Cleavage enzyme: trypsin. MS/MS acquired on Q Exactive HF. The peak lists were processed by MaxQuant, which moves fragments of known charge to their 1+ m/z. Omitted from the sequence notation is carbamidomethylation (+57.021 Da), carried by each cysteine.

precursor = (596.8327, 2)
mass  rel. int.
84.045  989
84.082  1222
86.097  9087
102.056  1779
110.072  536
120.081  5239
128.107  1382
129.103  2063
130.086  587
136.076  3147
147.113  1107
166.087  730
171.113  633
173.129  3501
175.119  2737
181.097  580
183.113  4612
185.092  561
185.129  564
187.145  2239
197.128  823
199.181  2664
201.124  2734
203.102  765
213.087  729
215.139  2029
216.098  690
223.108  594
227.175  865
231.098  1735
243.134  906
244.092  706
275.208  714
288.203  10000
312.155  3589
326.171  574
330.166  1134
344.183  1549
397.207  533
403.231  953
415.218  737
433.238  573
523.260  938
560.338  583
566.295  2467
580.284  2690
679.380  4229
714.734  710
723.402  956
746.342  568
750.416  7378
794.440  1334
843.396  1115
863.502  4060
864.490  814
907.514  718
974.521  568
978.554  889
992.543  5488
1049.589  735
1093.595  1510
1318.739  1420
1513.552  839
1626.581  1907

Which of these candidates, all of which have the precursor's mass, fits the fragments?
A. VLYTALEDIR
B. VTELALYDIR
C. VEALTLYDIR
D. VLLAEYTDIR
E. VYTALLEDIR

Best fit: B
Tally of matched b and y ions: 4 for A, 11 for B, 6 for C, 4 for D and 4 for E.

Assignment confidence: near certain, 99%
Peak annotations:
| m/z | ion |
|---|---|
| 84.045 | Imm-E-18 |
| 86.097 | Imm-L/I |
| 102.056 | Imm-E |
| 136.076 | Imm-Y |
| 173.129 | a2 |
| 175.119 | y1 |
| 183.113 | b2-18 |
| 185.129 | int(LA) |
| 201.124 | b2 |
| 203.102 | int(TE-28) |
| 213.087 | int(TE-18) |
| 215.139 | int(EL-28) |
| 231.098 | int(TE) |
| 243.134 | int(EL) |
| 288.203 | y2 |
| 312.155 | b3-18 |
| 326.171 | int(TEL-18) |
| 330.166 | b3 |
| 344.183 | int(TEL) |
| 403.231 | y3 |
| 415.218 | int(TELA) |
| 566.295 | y4 |
| 679.380 | y5 |
| 750.416 | y6 |
| 863.502 | y7 |
| 992.543 | y8 |
| 1093.595 | y9 |